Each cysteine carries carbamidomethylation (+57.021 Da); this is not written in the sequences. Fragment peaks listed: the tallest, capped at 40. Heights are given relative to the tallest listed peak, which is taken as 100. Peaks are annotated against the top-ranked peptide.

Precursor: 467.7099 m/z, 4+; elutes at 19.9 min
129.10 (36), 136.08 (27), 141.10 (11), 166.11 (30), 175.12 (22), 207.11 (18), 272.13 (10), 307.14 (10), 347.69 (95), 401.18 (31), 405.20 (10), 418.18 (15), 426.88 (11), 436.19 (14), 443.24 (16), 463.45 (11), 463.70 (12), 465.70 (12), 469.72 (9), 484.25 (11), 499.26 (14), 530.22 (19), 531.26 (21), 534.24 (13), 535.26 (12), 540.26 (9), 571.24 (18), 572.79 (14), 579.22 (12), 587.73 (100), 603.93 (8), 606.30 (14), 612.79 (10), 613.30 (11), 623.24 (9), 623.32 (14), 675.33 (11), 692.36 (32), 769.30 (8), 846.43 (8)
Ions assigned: [(175.12, "y1 +R"), (166.11, "y2 2+ +R"), (623.32, "y4 +YE"), (347.69, "y5 2+ +A"), (405.20, "y6 2+ +D"), (469.72, "y7 2+ +E"), (534.24, "y8 2+ +E"), (571.24, "y13 3+"), (272.13, "b2 +RD"), (401.18, "b6 2+"), (465.70, "b7 2+ +E"), (530.22, "b8 2+ +E"), (587.73, "b9 2+ +D"), (623.24, "b10 2+ +A"), (769.30, "b12 2+ +YE"), (443.24, "y3-NH3"), (606.30, "y4-NH3"), (540.26, "b4-NH3"), (579.22, "b9-NH3 2+"), (463.45, "prec-NH3 4+"), (136.08, "imm. Y")]
Proposed peptide: RDREEDEEDAYERR
How sure: 99%
Formula: C73H114N26O32
Calculated mass: 1866.8092 Da
Precursor error: +0.7 ppm
Matched intensity: 64%
Organism: Homo sapiens
Precursor neutral mass: 1866.810 Da
Residues whose order the peaks leave open: R3-D6, Y11-E12

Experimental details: organism=Homo sapiens. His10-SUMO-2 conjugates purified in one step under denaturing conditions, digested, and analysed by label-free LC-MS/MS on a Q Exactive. Recorded for this sample: strain: U2OS; treatment: untreated; time: 0 h; extract: His10-SUMO-2 conjugate purification (denaturing). Proteins were subjected to digestion with trypsin. Fragmentation was done with HCD.